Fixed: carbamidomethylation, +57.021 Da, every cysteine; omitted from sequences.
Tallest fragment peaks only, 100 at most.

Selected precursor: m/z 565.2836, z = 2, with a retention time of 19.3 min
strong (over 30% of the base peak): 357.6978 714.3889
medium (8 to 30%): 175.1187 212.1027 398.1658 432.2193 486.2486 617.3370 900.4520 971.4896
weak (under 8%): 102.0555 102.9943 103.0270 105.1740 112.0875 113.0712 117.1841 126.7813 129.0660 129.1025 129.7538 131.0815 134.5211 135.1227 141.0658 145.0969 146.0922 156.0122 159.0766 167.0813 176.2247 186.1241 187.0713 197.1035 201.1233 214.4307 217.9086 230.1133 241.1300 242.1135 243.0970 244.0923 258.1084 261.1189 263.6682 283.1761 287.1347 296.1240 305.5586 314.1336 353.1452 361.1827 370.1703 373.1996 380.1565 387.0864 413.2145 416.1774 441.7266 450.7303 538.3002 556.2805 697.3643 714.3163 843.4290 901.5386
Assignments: 175.12 = y1 +R | 361.18 = y3 +GE | 432.22 = y4 +A | 617.34 = y6 +GK | 714.39 = y7 +P | 357.70 = y7++ | 843.43 = y8 +E | 900.45 = y9 +G | 450.73 = y9++ | 971.49 = y10 +A | 486.25 = y10++ | 159.08 = b2 +GT | 230.11 = b3 +A | 287.13 = b4 +G | 416.18 = b5 +E | 697.36 = y7-NH3 | 413.21 = y8-H2O++ | 441.73 = y9-H2O++ | 141.07 = b2-H2O | 212.10 = b3-H2O | 398.17 = b5-H2O | 131.08 = a2 | 556.28 = p-H2O++ | 129.07 = AG internal | 186.12 = GK internal | 187.07 = GE internal | 258.11 = AGE internal | 283.18 = PGK internal | 102.06 = immonium E | 112.09 = immonium R-NH3
Proposed peptide: GTAGEPGKAGER, 99%
Modifications: none; Chemical formula: C45H76N16O18; Cleavages seen: 8 of 11; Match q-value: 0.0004; Species: Mus musculus; Observed mass: 1128.553 Da; Stretches of unproven order: G1-T2, G7-K8, G10-E11

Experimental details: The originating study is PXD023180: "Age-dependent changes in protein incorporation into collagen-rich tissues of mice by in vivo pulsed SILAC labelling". Taxon: Mus musculus. Conditions of this sample: treatment: pulsed SILAC heavy lysine diet. Digested with trypsin. For these spectra the fragmentation method was HCD.